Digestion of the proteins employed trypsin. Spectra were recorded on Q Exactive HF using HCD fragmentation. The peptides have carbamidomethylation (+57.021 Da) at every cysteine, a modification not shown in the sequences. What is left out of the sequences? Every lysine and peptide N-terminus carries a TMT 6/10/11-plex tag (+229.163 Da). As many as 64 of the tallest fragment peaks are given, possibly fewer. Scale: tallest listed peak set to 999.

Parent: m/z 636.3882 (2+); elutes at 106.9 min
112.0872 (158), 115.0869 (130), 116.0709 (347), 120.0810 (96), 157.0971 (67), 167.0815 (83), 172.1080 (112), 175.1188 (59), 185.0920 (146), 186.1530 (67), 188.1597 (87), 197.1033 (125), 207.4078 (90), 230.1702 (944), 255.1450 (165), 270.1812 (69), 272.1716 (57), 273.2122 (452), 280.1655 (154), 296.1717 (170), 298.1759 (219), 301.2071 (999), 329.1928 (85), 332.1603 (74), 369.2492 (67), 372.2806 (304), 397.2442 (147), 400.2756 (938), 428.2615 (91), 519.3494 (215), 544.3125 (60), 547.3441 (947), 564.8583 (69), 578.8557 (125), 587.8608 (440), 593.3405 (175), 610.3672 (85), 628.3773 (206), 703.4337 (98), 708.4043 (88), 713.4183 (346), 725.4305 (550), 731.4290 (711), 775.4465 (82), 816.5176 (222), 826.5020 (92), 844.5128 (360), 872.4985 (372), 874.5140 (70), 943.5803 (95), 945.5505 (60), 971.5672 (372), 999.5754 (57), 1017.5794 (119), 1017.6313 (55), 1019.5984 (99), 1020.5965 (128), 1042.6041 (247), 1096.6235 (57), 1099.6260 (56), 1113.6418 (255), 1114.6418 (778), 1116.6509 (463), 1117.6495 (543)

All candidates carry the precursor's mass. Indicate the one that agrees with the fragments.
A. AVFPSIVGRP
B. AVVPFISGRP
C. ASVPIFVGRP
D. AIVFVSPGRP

(A)
The matched b and y ions number 15 for A, 9 for B, 9 for C and 7 for D.

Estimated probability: 99%
Labelled peaks:
b1: 301.2071
b3: 547.3441
intact tag: 230.1702
b2: 400.2756
b5: 731.4290
y7: 725.4305
a1: 273.2122
y9: 971.5672
y8: 872.4985
b6: 844.5128
y1: 116.0709
b5-H2O: 713.4183
a2: 372.2806
a6: 816.5176
PSI internal: 298.1759
a3: 519.3494
y6: 628.3773
y2-NH3: 255.1450
immonium R-NH3: 112.0872
PSI-H2O internal: 280.1655
PSIV internal: 397.2442
PS internal: 185.0920
b9^2+: 578.8557
a5: 703.4337
immonium F: 120.0810
b7: 943.5803
b6-H2O: 826.5020
y4: 428.2615
y7-NH3: 708.4043
y3: 329.1928
y6-H2O: 610.3672
PS-H2O internal: 167.0815
FPS internal: 332.1603
IVG internal: 270.1812
VG internal: 157.0971
y2: 272.1716